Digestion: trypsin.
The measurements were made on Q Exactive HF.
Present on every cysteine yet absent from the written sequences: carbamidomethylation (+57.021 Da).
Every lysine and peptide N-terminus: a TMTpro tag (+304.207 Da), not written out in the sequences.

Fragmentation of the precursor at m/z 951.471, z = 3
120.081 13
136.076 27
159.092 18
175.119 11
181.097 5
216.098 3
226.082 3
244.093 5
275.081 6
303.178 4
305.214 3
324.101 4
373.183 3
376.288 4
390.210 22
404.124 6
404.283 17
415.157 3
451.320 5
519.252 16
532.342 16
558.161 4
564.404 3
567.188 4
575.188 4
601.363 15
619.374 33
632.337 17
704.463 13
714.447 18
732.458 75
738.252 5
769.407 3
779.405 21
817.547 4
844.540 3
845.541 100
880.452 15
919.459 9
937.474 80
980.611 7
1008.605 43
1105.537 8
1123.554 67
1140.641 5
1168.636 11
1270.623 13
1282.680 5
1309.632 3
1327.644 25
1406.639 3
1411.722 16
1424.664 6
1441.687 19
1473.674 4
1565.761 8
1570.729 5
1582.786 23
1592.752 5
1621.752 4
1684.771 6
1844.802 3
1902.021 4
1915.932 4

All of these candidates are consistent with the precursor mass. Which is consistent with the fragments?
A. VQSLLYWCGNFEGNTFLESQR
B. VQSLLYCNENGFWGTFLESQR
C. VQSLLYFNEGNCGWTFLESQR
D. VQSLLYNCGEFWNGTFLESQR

B fits best.

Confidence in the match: 99%
Peak assignments: 845.541 [b5], 937.474 [y8], 732.458 [b4], 1123.554 [y9], 1008.605 [b6], 619.374 [b3], 136.076 [imm Y], 1327.644 [y11], 1582.786 [b11], 390.210 [y3], 779.405 [y6], 1441.687 [y12], 714.447 [b4-H2O], 159.092 [imm W], 404.283 [b1], 632.337 [y5], 1411.722 [b9], 532.342 [b2], 519.252 [y4], 601.363 [b3-H2O], 880.452 [y7], 120.081 [imm F], 1270.623 [y10], 704.463 [a4], 1168.636 [b7], 175.119 [y1], 919.459 [y8-H2O], 1105.537 [y9-H2O], 1565.761 [b11-NH3], 980.611 [a6], 275.081 [internal-CN], 404.124 [internal-CNE], 1424.664 [y12-NH3], 1684.771 [y14], 1570.729 [y13], 244.093 [internal-NE], 1282.680 [b8], 1140.641 [a7], 817.547 [a5], 324.101 [internal-YC], 303.178 [y2], 1915.932 [b13], 567.188 [internal-YCNE], 376.288 [a1], 305.214 [intact tag], 216.098 [internal-QS], 1844.802 [y15], 226.082 [internal-NE-H2O], 415.157 [internal-NENG], 373.183 [y3-NH3], 1309.632 [y11-H2O]